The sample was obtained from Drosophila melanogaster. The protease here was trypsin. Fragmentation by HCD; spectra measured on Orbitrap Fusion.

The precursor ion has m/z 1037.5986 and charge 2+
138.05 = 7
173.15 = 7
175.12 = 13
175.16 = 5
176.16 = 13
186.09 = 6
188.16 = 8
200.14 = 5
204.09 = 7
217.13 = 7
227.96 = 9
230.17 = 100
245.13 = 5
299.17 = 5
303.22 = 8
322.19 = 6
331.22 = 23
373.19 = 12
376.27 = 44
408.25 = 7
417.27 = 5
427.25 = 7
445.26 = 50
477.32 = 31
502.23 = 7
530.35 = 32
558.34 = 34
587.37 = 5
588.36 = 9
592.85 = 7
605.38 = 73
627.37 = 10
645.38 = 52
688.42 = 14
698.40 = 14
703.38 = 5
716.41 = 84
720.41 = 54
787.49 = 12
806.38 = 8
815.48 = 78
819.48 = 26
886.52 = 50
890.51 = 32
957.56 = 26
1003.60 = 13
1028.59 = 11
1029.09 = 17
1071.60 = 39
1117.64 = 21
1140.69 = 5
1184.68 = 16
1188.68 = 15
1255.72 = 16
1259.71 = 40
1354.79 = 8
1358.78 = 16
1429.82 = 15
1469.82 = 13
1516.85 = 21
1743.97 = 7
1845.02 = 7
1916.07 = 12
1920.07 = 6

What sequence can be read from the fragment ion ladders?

Charge 2+ and m/z 1037.5986 put the neutral mass of the precursor at 2073.183 Da.

For the y series, read from the C-terminus and start from water plus a proton (19.018):
y1 376.27: +357.25 = K(+229.16)
y2 477.32: +101.05 = T
y3 605.38: +128.06 = Q
y4 720.41: +115.03 = D
y5 819.48: +99.07 = V
y6 890.51: +71.03 = A
y7 1003.60: +113.09 = L/I
y8 1117.64: +114.04 = N
y9 1188.68: +71.04 = A
y10 1259.71: +71.03 = A
y11 1358.78: +99.07 = V
y12 1429.82: +71.04 = A
y13 1516.85: +87.03 = S
y15 1743.97: +227.12 = possibly A + R, or L/I + N, or Q + V (order not shown)
From: last y ion; to: whole peptide (MH+); difference: 330.22 = T with the terminal +229.16

b ions read from the N-terminal end; the starting point is a proton (1.007):
b1 331.22: +330.21 = T with the terminal +229.16
b2 445.26: +114.04 = N
b3 558.34: +113.08 = L/I
b4 645.38: +87.04 = S
b5 716.41: +71.03 = A
b6 815.48: +99.07 = V
b7 886.52: +71.04 = A
b8 957.56: +71.04 = A
b9 1071.60: +114.04 = N
b10 1184.68: +113.08 = L/I
b11 1255.72: +71.04 = A
b12 1354.79: +99.07 = V
b13 1469.82: +115.03 = D
Beyond the last b ion, up to the whole peptide (MH+, less water): 586.36 = unidentified residues

Answer: the peptide is (+229.16)-TNLSAVAANLAVDQTK(+229.16), with calculated mass 2073.184 Da. These steps cannot tell L from I.

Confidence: 0.99
Annotation: 186.09 = int(AN), 230.17 = tag ion, 299.17 = int(ANL), 303.22 = a1, 331.22 = b1, 376.27 = y1, 417.27 = a2, 427.25 = b2-18, 445.26 = b2, 477.32 = y2, 530.35 = a3, 558.34 = b3, 587.37 = y3-18, 588.36 = y3-17, 605.38 = y3, 627.37 = b4-18, 645.38 = b4, 688.42 = a5, 698.40 = b5-18, 703.38 = y4-17, 716.41 = b5, 720.41 = y4, 787.49 = a6, 815.48 = b6, 819.48 = y5, 886.52 = b7, 890.51 = y6, 957.56 = b8, 1003.60 = y7, 1028.59 = parent-18^2+, 1029.09 = parent-17^2+, 1071.60 = b9, 1117.64 = y8, 1184.68 = b10, 1188.68 = y9, 1255.72 = b11, 1259.71 = y10, 1354.79 = b12, 1358.78 = y11, 1429.82 = y12, 1469.82 = b13, 1516.85 = y13, 1743.97 = y15